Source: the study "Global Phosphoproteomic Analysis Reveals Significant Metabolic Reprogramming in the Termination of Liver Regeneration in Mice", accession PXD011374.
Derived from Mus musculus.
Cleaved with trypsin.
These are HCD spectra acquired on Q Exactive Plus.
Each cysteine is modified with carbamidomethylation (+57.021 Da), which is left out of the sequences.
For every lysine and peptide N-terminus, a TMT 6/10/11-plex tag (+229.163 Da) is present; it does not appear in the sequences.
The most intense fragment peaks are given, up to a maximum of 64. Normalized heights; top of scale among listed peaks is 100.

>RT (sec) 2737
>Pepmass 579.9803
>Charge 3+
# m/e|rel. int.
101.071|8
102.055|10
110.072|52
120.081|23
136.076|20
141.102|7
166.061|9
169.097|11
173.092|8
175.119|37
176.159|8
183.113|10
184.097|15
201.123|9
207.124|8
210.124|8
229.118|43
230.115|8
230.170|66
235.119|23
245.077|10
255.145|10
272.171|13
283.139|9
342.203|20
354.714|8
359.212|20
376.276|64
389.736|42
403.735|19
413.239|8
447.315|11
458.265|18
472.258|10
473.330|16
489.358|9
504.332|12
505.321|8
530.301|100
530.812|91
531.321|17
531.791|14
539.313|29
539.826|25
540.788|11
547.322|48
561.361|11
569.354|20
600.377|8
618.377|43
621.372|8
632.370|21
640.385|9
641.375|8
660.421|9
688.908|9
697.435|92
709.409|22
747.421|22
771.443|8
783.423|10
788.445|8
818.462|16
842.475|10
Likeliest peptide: EPLAS(ph)PHPAQLLR - high, 99%
Formula: C72[13C]4H126N20[15N]O23P | Bond coverage: 6 of 12 | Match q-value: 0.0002 | Source protein: Apoptotic chromatin condensation inducer in the nucleus (Acin1, Q9JIX8) | Location: 464-476 | Order not shown by the fragments: P2-L3, S5-H7, A9-L12
Matched peaks:
* 175.119 = y1
* 600.377 = y5
* 697.435 = y6
* 359.212 = b1
* 569.354 = b3
* 640.385 = b4
* 641.375 = y12-H3PO4^2+
* 709.409 = b5-H3PO4
* 472.258 = b7-H3PO4^2+
* 547.322 = parent-H3PO4^3+
* 101.071 = imm Q
* 102.055 = imm E
* 110.072 = imm H
* 230.170 = whole tag